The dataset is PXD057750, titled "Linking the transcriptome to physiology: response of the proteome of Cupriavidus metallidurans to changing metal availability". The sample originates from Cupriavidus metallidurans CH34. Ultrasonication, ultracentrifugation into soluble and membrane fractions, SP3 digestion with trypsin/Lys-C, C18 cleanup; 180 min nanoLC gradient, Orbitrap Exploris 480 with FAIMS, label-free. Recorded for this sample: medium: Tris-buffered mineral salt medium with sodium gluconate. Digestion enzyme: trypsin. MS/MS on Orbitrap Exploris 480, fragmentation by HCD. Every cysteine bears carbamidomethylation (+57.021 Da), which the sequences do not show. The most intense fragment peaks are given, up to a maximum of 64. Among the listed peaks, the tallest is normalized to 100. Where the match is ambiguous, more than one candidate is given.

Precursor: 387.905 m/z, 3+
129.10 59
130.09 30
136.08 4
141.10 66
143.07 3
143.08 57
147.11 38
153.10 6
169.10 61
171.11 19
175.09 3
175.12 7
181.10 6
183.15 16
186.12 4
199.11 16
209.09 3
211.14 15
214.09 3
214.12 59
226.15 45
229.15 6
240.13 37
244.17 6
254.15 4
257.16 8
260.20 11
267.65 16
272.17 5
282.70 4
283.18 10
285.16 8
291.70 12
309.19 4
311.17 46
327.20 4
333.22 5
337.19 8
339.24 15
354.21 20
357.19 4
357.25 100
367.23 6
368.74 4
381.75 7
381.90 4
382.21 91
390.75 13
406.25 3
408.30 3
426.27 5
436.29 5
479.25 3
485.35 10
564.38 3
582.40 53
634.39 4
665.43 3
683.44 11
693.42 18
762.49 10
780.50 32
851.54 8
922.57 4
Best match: PAAAAPTPKPLK
Assignment confidence: 99%
Competing matches: none in contention
Formula: C54H92N14O14; Theoretical neutral mass: 1160.6917 Da; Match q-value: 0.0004; Organism: Cupriavidus metallidurans; Cleavage: one end was not made by the enzyme; Order taken from the database: P1-A2
Interpreted peaks: y1-H2O (129.10); y1-NH3 (130.09); a2 (141.10); AA internal (143.08); y1 (147.11); b2 (169.10); PT-CO internal (171.11); PT-H2O internal (181.10); PL-CO internal (183.15); PT internal (199.11); PL internal (211.14); AAA internal (214.12); PK internal (226.15); b3 (240.13); y2 (260.20); a4 (283.18); AAAA internal (285.16); y5^2 (291.70); TPK-H2O internal (309.19); b4 (311.17); TPK internal (327.20); y6-H2O^2 (333.22); y3-H2O (339.24); a5 (354.21); y3 (357.25); y7-H2O^2 (381.75); prec-H2O^3 (381.90); b5 (382.21); y7^2 (390.75); y8^2 (426.27); PKPL internal (436.29); y4 (485.35); y5 (582.40); PTPKPL internal (634.39); y6-H2O (665.43); y6 (683.44); y7-H2O (762.49); y7 (780.50); y8 (851.54); y9 (922.57)